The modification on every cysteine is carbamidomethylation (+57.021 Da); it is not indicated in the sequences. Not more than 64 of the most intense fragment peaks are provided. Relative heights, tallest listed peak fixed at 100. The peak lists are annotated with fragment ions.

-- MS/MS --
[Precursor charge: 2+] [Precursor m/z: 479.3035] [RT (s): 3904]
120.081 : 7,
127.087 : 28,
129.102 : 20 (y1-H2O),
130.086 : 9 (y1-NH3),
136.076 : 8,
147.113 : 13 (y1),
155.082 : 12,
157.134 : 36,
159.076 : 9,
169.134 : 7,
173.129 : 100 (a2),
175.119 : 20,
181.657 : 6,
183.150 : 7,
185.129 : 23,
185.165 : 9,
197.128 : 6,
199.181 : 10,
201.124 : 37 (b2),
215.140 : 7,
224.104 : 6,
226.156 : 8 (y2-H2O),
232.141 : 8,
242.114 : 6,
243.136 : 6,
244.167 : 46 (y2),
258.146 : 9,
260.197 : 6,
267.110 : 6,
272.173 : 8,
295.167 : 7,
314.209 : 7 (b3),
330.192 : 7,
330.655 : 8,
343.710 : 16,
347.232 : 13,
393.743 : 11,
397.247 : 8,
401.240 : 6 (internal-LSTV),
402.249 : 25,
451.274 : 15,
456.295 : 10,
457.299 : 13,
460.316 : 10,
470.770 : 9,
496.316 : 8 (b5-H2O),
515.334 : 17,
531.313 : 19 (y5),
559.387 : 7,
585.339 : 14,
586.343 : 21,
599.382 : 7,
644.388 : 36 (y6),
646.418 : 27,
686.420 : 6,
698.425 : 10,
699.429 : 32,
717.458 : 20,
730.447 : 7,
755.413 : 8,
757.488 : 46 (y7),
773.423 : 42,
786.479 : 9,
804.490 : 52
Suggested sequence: TVLLSTVPK
Probability: 99%
PTMs: none
Formula: C44H80N10O13
Theoretical neutral mass: 956.5906 Da
Error: +1.9 ppm
Explained intensity: 34%
Protein: Probable arabinosyltransferase C (embC, P9WNL5)
Organism: Mycobacterium tuberculosis
Likely also present: GPSASVLSLK/2 at m/z 479.78, with b2 155.082, b3 242.114, y2 260.197, y3 347.232, y4 460.316, y5 559.387, y6 646.418, y8 804.490

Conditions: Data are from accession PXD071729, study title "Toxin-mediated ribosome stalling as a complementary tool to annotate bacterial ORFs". The analysed material came from Mycobacterium tuberculosis H37Rv. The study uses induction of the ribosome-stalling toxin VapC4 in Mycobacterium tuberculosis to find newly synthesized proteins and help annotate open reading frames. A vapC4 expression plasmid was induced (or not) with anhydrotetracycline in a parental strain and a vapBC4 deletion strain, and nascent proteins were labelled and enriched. Enzyme: trypsin. Analysis was carried out on Orbitrap Eclipse.